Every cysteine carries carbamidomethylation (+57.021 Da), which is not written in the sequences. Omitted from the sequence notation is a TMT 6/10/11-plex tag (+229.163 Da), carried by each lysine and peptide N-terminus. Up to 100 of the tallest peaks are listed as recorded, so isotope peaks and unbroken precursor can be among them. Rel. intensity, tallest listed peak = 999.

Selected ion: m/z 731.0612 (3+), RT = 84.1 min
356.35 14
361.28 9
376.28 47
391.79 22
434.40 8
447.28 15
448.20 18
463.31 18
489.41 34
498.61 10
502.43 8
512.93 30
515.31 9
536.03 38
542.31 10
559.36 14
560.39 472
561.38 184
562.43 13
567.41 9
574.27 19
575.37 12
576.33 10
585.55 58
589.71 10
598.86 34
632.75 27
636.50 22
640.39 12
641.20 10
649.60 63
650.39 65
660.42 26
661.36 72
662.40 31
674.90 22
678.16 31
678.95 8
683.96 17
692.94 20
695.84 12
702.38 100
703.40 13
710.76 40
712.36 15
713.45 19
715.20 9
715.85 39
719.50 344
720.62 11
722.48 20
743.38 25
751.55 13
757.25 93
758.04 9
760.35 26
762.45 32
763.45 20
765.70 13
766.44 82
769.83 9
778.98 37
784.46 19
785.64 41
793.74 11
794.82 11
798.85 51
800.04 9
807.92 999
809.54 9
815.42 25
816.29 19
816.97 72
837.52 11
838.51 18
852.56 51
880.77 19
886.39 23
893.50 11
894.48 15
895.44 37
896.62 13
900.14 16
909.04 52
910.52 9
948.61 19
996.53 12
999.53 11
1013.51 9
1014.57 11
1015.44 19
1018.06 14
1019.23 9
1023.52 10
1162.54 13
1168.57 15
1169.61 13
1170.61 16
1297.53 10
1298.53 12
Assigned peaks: 560.39 (y3); 757.25 (b13-18^2+); 661.36 (y4); 585.55 (b10^2+); 376.28 (y1); 536.03 (b9^2+); 762.45 (y5); 662.40 (y4 13C); 763.45 (y5 13C)
Putative peptide: ADGTPITQGVEMTTPSK (firm)
Modifications: only the fixed ones
Chemical formula: C88[13C]8H161N21[15N]2O32S
Calculated mass: 2190.1608 Da
Precursor mass error: +0.5 ppm
Intensity explained: 20%
Cleavages seen: 6 of 16
From protein: Immunoglobulin lambda-like polypeptide 1 (IGLL1, P15814)
Protein positions: 151-167
Neutral mass: 2190.162 Da
Residues the ladder does not order: A1-G9, E11-M12, P15-S16

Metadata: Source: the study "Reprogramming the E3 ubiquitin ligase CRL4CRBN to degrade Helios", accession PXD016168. Organism: Homo sapiens. Conditions of this sample: run type: fraction series; strain: Jurkat; material: cells; health: T-cell acute lymphoblastic leukemia cell line; time: 4 hours; tmt channels: vehicle (DMSO) x3, ALV1 1 µM, ALV2 1 µM; fraction: 4. The protein sample was treated with trypsin for digestion. Mass spectrometer: Orbitrap Fusion Lumos. Fragmentation method: CID. Fragment masses are of low resolution, good to about 0.5 m/z.